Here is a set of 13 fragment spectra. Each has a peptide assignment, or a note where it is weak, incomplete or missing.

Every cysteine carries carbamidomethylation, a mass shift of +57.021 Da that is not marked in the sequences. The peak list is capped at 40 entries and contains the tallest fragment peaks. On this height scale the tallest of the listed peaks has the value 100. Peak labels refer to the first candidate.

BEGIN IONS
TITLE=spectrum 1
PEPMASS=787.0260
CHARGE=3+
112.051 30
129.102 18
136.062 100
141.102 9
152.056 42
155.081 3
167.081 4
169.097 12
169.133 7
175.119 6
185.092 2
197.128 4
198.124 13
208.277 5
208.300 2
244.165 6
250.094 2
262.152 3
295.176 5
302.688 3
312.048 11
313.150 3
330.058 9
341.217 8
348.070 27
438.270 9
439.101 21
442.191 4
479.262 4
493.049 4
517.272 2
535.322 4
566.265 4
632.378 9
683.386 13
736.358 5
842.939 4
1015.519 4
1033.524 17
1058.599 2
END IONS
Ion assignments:
y2+ 244.165
y3+ 341.217
y4+ 438.270
y5+ 535.322
y6+ 632.378
y11+ 1058.599
y17++ 842.939
y1-H2O+ 129.102
b2-H3PO4+ 198.124
b3-H3PO4+ 295.176
Candidate: S(ph)KPTT(ph)PSNEQAGGPSKPPPPPK
ID confidence: 65%
Competing matches: S(ph)KPT(ph)TPSNEQAGGPSKPPPPPK (prob. 20%)
Positional isomers that this scan does not fully resolve.

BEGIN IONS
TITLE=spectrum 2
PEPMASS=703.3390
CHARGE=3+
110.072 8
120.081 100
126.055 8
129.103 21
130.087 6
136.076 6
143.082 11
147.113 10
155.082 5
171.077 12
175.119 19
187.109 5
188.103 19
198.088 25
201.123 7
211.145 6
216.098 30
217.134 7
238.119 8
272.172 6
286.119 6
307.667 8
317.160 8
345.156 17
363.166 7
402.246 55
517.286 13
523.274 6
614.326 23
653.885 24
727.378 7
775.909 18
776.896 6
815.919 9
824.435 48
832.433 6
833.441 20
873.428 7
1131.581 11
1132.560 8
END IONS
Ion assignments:
y1+ 175.119
y4+ 402.246
y6+ 614.326
y6++ 307.667
y8+ 832.433
y11+ 1131.581
y16++ 873.428
b2+ 216.098
b3+ 363.166
y14-H3PO4++ 727.378
y15-H3PO4++ 775.909
y16-H3PO4++ 824.435
b2-H2O+ 198.088
b3-H2O+ 345.156
a2+ 188.103
imm(F) 120.081
Candidate: NTFPPPRS(ph)PTTAFPDLGGR
ID confidence: 90%
Chemical formula: C91H139N26O30P | Backbone bonds with an ion: 7 of 18 | Order not fixed by the main ion series: N1-T2, P4-S8, P9-T11, A12-F13, P14-D15, L16-G18

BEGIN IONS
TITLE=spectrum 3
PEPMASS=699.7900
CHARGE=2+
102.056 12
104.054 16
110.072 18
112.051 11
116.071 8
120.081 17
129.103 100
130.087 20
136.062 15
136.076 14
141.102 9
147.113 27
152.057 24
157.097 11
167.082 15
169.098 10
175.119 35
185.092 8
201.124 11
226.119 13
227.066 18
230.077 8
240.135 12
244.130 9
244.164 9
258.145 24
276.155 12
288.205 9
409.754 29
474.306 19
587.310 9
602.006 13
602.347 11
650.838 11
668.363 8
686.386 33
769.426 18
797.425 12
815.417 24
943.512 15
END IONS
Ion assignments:
y1+ 175.119
y2+ 288.205
y4+ 474.306
y6+ 686.386
b3+ 230.077
y6-H2O+ 668.363
y7-H3PO4+ 769.426
imm(M) 104.054
Candidate: DGGGGGMT(ph)PDSVLR
ID confidence: 90%
Chemical formula: C52H88N17O24PS | Backbone bonds with an ion: 5 of 13 | Order not fixed by the main ion series: D1-G3, G4-T8, P9-D10, S11-V12

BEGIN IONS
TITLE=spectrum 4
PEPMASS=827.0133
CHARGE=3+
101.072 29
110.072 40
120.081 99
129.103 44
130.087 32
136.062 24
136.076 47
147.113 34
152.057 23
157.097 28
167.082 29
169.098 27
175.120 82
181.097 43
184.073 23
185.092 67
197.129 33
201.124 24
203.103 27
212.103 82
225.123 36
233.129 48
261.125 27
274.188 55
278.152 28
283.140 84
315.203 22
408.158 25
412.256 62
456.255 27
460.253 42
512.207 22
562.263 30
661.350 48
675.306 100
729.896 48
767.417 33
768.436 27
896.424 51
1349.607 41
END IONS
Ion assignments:
y1+ 175.120
y2+ 274.188
y4+ 460.253
b5+ 512.207
y10-H3PO4++ 562.263
y12-H3PO4+ 1349.607
y12-H3PO4++ 675.306
int PNA 283.140
int M(ox)PY 408.158
imm(H) 110.072
imm(Y) 136.076
Candidate: NDPNAIM(ox)PYPES(ph)NDEHVGEVR
ID confidence: 90%
Chemical formula: C100H152N29O41PS | Backbone bonds with an ion: 4 of 20 | Order not fixed by the main ion series: N1-A5, I6-V17, G18-E19

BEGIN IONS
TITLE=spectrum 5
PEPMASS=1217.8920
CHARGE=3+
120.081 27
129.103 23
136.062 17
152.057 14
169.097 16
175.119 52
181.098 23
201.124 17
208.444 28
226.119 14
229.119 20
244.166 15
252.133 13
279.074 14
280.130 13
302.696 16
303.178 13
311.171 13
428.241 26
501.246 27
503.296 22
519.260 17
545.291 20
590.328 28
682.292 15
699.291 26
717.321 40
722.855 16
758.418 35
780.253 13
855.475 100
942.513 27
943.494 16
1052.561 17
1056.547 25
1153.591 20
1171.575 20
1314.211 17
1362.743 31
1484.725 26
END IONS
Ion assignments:
y1+ 175.119
y2+ 303.178
y4+ 503.296
y5+ 590.328
y7+ 758.418
y8+ 855.475
y8++ 428.241
y9+ 942.513
y10+ 1056.547
y11+ 1171.575
y15+ 1484.725
b4+ 501.246
b6+ 717.321
int PA 169.097
int SL 201.124
imm(F) 120.081
Candidate: QRTDTDPFGPDDS(ph)LTGSAILGGAQDNSPPASSLQR
ID confidence: 35%
Competing matches: QRTDTDPFGPDDSLTGS(ph)AILGGAQDNSPPASSLQR (prob. 30%); QRTDTDPFGPDDSLT(ph)GSAILGGAQDNSPPASSLQR (prob. 20%)
Positional isomers that this scan does not fully resolve.

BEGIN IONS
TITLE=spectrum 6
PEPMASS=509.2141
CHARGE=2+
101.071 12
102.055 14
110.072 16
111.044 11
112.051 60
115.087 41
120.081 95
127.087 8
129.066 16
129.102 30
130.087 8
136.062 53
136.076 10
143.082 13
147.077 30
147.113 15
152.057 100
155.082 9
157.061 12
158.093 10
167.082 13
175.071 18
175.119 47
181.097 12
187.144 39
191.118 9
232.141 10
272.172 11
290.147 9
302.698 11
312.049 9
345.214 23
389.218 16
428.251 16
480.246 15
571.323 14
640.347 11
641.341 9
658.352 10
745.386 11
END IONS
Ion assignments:
y1+ 175.119
y2+ 290.147
y3+ 389.218
b2+ 175.071
y1-NH3+ 158.093
y5-H3PO4+ 571.323
y6-H3PO4+ 658.352
y7-H3PO4+ 745.386
b2-H2O+ 157.061
a2+ 147.077
Candidate: SSSSS(ph)LVDR
ID confidence: 85%
Competing matches: SSSS(ph)SLVDR (prob. 10%)
Positional isomers that this scan does not fully resolve.
Chemical formula: C36H65N12O20P | Backbone bonds with an ion: 4 of 8 | Order not fixed by the main ion series: S3-L6

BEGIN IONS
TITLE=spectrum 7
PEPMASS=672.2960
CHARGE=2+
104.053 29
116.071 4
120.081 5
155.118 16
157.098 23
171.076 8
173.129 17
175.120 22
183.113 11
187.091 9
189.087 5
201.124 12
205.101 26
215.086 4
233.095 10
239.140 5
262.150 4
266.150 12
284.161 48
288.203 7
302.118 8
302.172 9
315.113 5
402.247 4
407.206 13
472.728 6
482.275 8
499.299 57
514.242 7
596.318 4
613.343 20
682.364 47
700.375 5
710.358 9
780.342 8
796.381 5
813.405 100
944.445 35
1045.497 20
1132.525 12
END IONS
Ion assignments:
y1+ 175.120
y2+ 288.203
y3+ 402.247
y4+ 499.299
y5+ 613.343
y6+ 780.342
b2+ 201.124
b3+ 302.172
y4-NH3+ 482.275
y5-NH3+ 596.318
y6-H3PO4+ 682.364
y7-H3PO4+ 813.405
y7-H3PO4++ 407.206
y8-H3PO4+ 944.445
y8-H3PO4++ 472.728
y9-H3PO4+ 1045.497
y10-H3PO4+ 1132.525
b2-H2O+ 183.113
b3-H2O+ 284.161
a2+ 173.129
int ST-H2O 171.076
int ST 189.087
int TM-CO 205.101
int TM-H2O 215.086
int TM 233.095
imm(M) 104.053
Candidate: LSTMMS(ph)NPNLR
ID confidence: 99%
Chemical formula: C51H91N16O20PS2 | Backbone bonds with an ion: 8 of 10 | Order not fixed by the main ion series: L1-S2

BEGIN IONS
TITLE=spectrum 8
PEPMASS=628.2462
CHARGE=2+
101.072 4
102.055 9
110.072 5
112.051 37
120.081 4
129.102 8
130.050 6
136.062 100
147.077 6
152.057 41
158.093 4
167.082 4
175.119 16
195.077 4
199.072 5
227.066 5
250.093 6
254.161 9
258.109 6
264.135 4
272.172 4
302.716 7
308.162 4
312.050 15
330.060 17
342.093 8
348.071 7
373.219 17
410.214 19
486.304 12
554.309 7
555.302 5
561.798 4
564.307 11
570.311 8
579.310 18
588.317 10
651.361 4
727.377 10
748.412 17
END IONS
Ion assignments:
y1+ 175.119
y3+ 373.219
y4+ 486.304
y1-NH3+ 158.093
y7-H3PO4+ 727.377
b2-H2O+ 227.066
b3-H2O+ 342.093
a1+ 102.055
Candidate: EDDAGS(ph)DLPTR
ID confidence: 90%
Chemical formula: C46H75N14O25P | Backbone bonds with an ion: 3 of 10 | Order not fixed by the main ion series: E1-D7, P9-T10

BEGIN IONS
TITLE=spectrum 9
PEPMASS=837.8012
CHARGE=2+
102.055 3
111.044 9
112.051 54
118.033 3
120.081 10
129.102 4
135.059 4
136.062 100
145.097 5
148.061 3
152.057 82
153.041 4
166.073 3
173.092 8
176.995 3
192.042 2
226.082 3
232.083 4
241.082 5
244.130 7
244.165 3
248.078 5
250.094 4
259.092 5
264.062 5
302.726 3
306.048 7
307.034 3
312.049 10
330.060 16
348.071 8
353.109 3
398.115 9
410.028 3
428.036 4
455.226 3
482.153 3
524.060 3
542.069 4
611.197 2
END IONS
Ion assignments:
y1+ 148.061
b2+ 173.092
b3+ 244.130
y2-H2O+ 259.092
b6-H2O+ 455.226
a2+ 145.097
imm(E) 102.055
Candidate: TAAASAAQEEES(ph)GDEE
ID confidence: 45%
Competing matches: TAAAS(ph)AAQEEESGDEE (prob. 15%)
Positional isomers that this scan does not fully resolve.

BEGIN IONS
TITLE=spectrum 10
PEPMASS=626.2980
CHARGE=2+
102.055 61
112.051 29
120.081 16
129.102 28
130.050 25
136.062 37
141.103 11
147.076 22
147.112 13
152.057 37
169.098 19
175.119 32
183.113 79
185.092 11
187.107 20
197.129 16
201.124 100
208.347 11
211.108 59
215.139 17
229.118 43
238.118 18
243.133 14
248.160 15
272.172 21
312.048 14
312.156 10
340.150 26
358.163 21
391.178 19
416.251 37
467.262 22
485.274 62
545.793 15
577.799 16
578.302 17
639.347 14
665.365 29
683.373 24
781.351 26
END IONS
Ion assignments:
y1+ 147.112
y2+ 248.160
y4+ 416.251
y7+ 781.351
y7++ 391.178
b2+ 229.118
b3+ 358.163
y1-H2O+ 129.102
y5-H3PO4+ 485.274
y7-H3PO4+ 683.373
b2-H2O+ 211.108
b3-H2O+ 340.150
a1+ 102.055
a2+ 201.124
int PA-CO 141.103
int PA 169.098
int EL-CO 215.139
int EL 243.133
Candidate: EVELPTS(ph)PATK
ID confidence: 95%
Competing matches: EVELPT(ph)SPATK (prob. 5%)
Positional isomers that this scan does not fully resolve.
Chemical formula: C51H87N12O22P | Backbone bonds with an ion: 6 of 10 | Order not fixed by the main ion series: E1-V2, P5-S7, P8-A9

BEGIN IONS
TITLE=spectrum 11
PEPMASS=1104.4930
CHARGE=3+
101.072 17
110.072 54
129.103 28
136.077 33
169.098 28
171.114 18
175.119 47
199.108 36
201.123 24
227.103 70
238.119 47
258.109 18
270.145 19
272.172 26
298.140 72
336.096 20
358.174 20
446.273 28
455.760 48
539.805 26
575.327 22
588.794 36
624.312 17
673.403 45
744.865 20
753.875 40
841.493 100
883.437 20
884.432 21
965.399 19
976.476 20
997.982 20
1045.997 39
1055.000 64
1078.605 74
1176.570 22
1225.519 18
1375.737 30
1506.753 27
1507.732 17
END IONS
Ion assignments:
y1+ 175.119
y4+ 446.273
y7+ 673.403
y9+ 841.493
y12+ 1176.570
y12++ 588.794
y13++ 624.312
b2+ 171.114
y10-H3PO4++ 455.760
y12-H3PO4+ 1078.605
y12-H3PO4++ 539.805
y13-H3PO4++ 575.327
y15-H3PO4+ 1375.737
b11-H3PO4+ 976.476
int AP 169.098
int EP-CO 199.108
int IS 201.123
int EP 227.103
int QE 258.109
int PEA 298.140
int PAS(ph) 336.096
imm(Q) 101.072
imm(H) 110.072
imm(Y) 136.077
Candidate: GLELHAT(ph)GGSASQEQYEPEAPAS(ph)PAGGISALR
ID confidence: 35%
Competing matches: GLELHATGGS(ph)ASQEQYEPEAPAS(ph)PAGGISALR (prob. 25%); GLELHATGGSAS(ph)QEQYEPEAPAS(ph)PAGGISALR (prob. 20%)
Positional isomers that this scan does not fully resolve.

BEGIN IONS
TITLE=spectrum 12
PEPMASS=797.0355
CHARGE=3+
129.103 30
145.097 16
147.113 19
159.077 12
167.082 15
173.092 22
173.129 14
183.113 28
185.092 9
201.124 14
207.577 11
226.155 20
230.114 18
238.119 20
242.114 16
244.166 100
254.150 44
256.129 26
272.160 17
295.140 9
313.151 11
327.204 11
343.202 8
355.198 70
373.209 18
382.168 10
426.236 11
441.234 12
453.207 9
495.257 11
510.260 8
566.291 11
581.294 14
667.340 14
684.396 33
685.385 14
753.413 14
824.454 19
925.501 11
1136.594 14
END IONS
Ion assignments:
y1+ 147.113
y2+ 244.166
y3+ 373.209
y6+ 684.396
b2+ 201.124
b3+ 272.160
b4+ 343.202
y1-H2O+ 129.103
y2-H2O+ 226.155
y3-H2O+ 355.198
y7-H3PO4+ 753.413
y8-H3PO4+ 824.454
y8-NH3++ 453.207
y9-H3PO4+ 925.501
b2-H2O+ 183.113
b3-H2O+ 254.150
a2+ 173.129
int TA-CO 145.097
int SA 159.077
int PS-H2O 167.082
int TA 173.092
int PS 185.092
int SAA 230.114
int PSA-H2O 238.119
int PSA 256.129
int PSAVA 426.236
int PTLE 441.234
Candidate: LSAASTATPSAVAS(ph)ATAS(ph)PTLEPK
ID confidence: 35%
Competing matches: LSAASTAT(ph)PSAVASATAS(ph)PTLEPK (prob. 30%); LSAASTATPS(ph)AVASATAS(ph)PTLEPK (prob. 10%); LSAAST(ph)ATPSAVASATAS(ph)PTLEPK (prob. 5%)
Positional isomers that this scan does not fully resolve.

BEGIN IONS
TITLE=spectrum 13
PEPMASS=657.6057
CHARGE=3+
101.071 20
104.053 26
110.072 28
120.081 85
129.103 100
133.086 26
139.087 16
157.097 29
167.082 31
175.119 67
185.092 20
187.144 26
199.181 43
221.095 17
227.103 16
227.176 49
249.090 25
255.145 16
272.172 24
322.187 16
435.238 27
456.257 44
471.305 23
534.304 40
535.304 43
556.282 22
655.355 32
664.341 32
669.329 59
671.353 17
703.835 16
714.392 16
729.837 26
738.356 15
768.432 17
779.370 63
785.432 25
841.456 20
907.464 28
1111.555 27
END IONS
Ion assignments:
y1+ 175.119
y2+ 322.187
y4+ 535.304
y5+ 664.341
y6+ 779.370
y7+ 907.464
y9+ 1111.555
y9++ 556.282
y11++ 669.329
b2+ 249.090
y12-H3PO4++ 703.835
b2-CH4SO+ 185.092
a2+ 221.095
int PE 227.103
imm(M) 104.053
imm(F) 120.081
Candidate: M(ox)TMSS(ph)PEGFKDENVFR
ID confidence: 90%
Competing matches: M(ox)TMS(ph)SPEGFKDENVFR (prob. 5%)
Positional isomers that this scan does not fully resolve.
Chemical formula: C80H124N21O31PS2 | Backbone bonds with an ion: 9 of 15 | Order not fixed by the main ion series: M1-T2, M3-S5, P6-E7, G8-F9, N13-V14

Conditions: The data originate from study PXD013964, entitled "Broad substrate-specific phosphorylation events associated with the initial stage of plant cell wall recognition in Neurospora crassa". This sample is of Neurospora crassa origin. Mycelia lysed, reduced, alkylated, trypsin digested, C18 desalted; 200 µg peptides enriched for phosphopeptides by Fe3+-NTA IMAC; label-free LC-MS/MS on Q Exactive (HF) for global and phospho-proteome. Digestion: trypsin.